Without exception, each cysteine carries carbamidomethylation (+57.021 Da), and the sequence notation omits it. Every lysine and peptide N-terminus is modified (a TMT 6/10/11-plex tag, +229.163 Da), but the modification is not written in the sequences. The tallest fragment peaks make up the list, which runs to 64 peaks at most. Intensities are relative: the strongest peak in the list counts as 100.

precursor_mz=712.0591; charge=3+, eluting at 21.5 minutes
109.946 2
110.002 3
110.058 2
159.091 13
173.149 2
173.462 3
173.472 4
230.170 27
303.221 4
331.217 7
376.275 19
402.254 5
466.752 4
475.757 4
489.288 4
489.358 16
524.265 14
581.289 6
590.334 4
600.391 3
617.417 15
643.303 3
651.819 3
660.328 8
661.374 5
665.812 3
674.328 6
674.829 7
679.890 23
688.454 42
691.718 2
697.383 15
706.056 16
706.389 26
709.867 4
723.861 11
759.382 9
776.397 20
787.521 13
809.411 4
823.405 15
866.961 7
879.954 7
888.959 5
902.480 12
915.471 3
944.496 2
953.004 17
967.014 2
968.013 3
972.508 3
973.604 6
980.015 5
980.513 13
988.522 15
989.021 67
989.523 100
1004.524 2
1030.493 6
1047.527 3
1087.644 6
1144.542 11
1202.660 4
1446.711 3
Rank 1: TASTADRDNWVAQLK (almost certain, 99%)
Mods: only the fixed ones | Chemical formula: C87[13C]8H154N24[15N]2O29 | Theoretical neutral mass: 2133.1584 Da | Mass error: -1.4 ppm | Share of listed intensity explained: 58% | Bonds covered: 14 of 14 | From protein: Meiotic expression up-regulated protein 6 PH domain-containing protein (CTHT_0073550, G0SHV9) | Protein's organism: Chaetomium thermophilum | Precursor neutral mass: 2133.155 Da | Residues the ladder does not order: none
Labelled peaks:
688.454 → y4
230.170 → cleaved tag
706.389 → p-NH3+++
679.890 → y9++
776.397 → b6
376.275 → y1
706.056 → p-H2O+++
489.358 → y2
823.405 → b13++
617.417 → y3
524.265 → b8++
787.521 → y5
159.091 → immonium W
902.480 → y14++
723.861 → b11++
1144.542 → b9-NH3
759.382 → b12++
866.961 → y13++
879.954 → b14++
674.829 → b10++ iso1
331.217 → b1
674.328 → b10++
1087.644 → y7
1030.493 → b8-NH3
973.604 → y6
581.289 → b9++
402.254 → b2
661.374 → b5
1202.660 → y8
489.288 → b3
466.752 → b7++
303.221 → a1
590.334 → b4
915.471 → b7-NH3
600.391 → y3-NH3
665.812 → b10-NH3++
1047.527 → b8
1446.711 → b11

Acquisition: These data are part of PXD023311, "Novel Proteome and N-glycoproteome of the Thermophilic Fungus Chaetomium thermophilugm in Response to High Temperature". The sample is from Thermochaetoides thermophila. Sample details: strain: CGMCC 3.17990; material: mycelium; medium: CCM medium; time: 3 days growth; temperature: 30, 50 and 55 °C mixed in one TMT set; fraction: 8. For digestion, trypsin was used. The measurements used Q Exactive Plus as the mass spectrometer and HCD for fragmentation.